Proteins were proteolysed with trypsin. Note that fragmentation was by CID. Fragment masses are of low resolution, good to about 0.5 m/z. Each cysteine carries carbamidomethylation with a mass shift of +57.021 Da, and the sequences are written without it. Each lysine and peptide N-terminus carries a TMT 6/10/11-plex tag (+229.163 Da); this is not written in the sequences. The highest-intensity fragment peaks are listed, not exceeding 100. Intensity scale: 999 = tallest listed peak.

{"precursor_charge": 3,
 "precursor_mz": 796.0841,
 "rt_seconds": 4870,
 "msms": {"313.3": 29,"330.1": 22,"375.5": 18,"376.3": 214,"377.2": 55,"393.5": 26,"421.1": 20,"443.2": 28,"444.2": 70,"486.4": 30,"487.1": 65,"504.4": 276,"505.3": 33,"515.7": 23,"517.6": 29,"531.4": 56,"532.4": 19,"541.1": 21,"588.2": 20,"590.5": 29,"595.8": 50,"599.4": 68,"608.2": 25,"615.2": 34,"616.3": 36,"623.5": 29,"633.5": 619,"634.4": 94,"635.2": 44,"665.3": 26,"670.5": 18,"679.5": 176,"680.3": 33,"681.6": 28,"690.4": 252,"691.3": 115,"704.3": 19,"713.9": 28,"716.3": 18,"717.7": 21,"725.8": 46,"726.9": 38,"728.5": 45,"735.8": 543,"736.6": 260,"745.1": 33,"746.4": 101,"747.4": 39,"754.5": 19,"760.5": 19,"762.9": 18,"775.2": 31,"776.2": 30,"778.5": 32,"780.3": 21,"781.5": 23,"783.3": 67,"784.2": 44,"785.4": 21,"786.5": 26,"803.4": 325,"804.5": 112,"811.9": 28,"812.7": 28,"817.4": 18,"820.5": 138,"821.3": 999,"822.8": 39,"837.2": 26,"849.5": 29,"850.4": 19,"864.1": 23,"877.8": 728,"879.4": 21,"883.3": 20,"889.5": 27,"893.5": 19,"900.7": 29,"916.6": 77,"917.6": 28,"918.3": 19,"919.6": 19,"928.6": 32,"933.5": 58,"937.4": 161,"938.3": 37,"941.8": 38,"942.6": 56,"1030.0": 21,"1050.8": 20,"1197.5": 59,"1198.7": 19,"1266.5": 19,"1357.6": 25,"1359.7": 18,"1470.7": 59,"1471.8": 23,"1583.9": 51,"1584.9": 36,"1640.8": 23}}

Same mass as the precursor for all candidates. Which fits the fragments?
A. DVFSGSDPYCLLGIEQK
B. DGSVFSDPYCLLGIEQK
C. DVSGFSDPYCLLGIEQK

(C)
Ion types: b and y; matched: 20 for A, 20 for B and 23 for C.

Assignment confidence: near certain, 99%
Ion assignments: 376.3 is y1, 377.2 is y1 isotope, 444.2 is b2, 504.4 is y2, 505.3 is y2 isotope, 531.4 is b3, 532.4 is b3 isotope, 599.4 is b9^2, 616.3 is y3-NH3, 633.5 is y3, 634.4 is y3 isotope, 679.5 is b10^2, 728.5 is y4-H2O, 735.8 is b11^2, 746.4 is y4, 747.4 is y4 isotope, 785.4 is y5-H2O, 803.4 is y5, 804.5 is y5 isotope, 811.9 is b13-H2O^2, 821.3 is b13^2, 877.8 is b14^2, 916.6 is y6, 917.6 is y6 isotope, 928.6 is y14^2, 937.4 is b7, 938.3 is b7 isotope, 1197.5 is b9, 1198.7 is b9 isotope, 1357.6 is b10, 1470.7 is b11, 1471.8 is b11 isotope, 1583.9 is b12, 1584.9 is b12 isotope, 1640.8 is b13